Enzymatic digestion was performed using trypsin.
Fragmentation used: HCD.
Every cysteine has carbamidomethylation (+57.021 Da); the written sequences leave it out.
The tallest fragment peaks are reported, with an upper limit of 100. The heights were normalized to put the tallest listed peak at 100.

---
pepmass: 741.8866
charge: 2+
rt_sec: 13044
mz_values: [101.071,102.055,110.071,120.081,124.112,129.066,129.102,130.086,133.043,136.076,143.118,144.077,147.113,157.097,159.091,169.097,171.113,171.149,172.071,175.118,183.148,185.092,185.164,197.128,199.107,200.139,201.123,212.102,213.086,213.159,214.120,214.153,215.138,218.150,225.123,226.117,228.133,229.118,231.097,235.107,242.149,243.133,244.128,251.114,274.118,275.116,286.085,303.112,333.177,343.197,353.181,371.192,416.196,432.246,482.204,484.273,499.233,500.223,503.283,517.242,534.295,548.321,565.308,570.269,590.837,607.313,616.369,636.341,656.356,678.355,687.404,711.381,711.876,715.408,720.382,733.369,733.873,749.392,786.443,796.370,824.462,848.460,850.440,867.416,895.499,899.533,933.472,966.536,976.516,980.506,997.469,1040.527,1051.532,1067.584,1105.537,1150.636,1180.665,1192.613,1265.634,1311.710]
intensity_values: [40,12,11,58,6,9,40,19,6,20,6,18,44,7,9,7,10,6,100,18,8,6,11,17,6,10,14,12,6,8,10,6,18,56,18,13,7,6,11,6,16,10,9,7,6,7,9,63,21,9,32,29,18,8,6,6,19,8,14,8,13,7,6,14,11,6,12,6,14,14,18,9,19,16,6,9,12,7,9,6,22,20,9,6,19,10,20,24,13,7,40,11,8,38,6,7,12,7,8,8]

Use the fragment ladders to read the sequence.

Precursor at m/z 741.8866 and 2+, hence neutral mass 1481.759 Da.

y series from the C-terminal end, starting value H2O + H+ (19.018):
y1 147.113: +128.095 = K
y2 218.150: +71.037 = A
y3 333.177: +115.027 = D
y4 432.246: +99.069 = V
y5 503.283: +71.037 = A
y6 616.369: +113.086 = L/I
y7 687.404: +71.035 = A
y8 824.462: +137.058 = H
y9 895.499: +71.037 = A
y10 966.536: +71.037 = A
y11 1067.584: +101.048 = T
y12 1180.665: +113.081 = L/I
y13 1311.710: +131.045 = M
Gap between the last y ion and the whole peptide (MH+): 171.06 = tentatively G + N, order unknown

b ladder (N-terminus first), start = proton (1.007):
b? 172.071: +171.064 = tentatively G + N, order unknown
b? 303.112: +131.041 = M
b? 416.196: +113.084 = L/I
b? 517.242: +101.046 = T
b? 796.370: +279.128 = residues left unassigned
b? 867.416: +71.046 = A
b? 980.506: +113.090 = L/I
b? 1051.532: +71.026 = A
b? 1265.634: +214.102 = tentatively D + V, order unknown
MH+ - H2O - last b ion: 199.12 = tentatively A + K, order unknown

These steps get as far as [gap 171.064]MLTAAHALAVDAK, leaving the gaps open. I and L are not distinguished.

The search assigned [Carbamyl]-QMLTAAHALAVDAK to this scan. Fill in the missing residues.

- [Carbamyl]-Q: calculated 171.064, observed 171.064
Total: 1481.766 Da calculated, 1481.759 Da from the precursor.

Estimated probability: 0.99
Ions assigned: 147.113 y1 | 218.150 y2 | 333.177 y3 | 432.246 y4 | 503.283 y5 | 616.369 y6 | 687.404 y7 | 824.462 y8 | 895.499 y9 | 966.536 y10 | 1067.584 y11 | 534.295 y11++ | 1180.665 y12 | 590.837 y12++ | 1311.710 y13 | 656.356 y13++ | 172.071 b1 | 303.112 b2 | 416.196 b3 | 517.242 b4 | 796.370 b7 | 867.416 b8 | 980.506 b9 | 1051.532 b10 | 1265.634 b12 | 129.102 y1-H2O | 130.086 y1-NH3 | 200.139 y2-H2O | 201.123 y2-NH3 | 286.085 b2-NH3 | 499.233 b4-H2O | 500.223 b4-NH3 | 570.269 b5-H2O | 144.077 a1 | 275.116 a2 | 733.369 precursor-NH3++ | 143.118 internal-AV-CO | 171.113 internal-AV | 197.128 internal-LT-H2O | 215.138 internal-LT | 226.117 internal-TAA-H2O | 244.128 internal-TAA | 101.071 Q immonium | 110.071 H immonium | 733.873 precursor-NH3++ 13C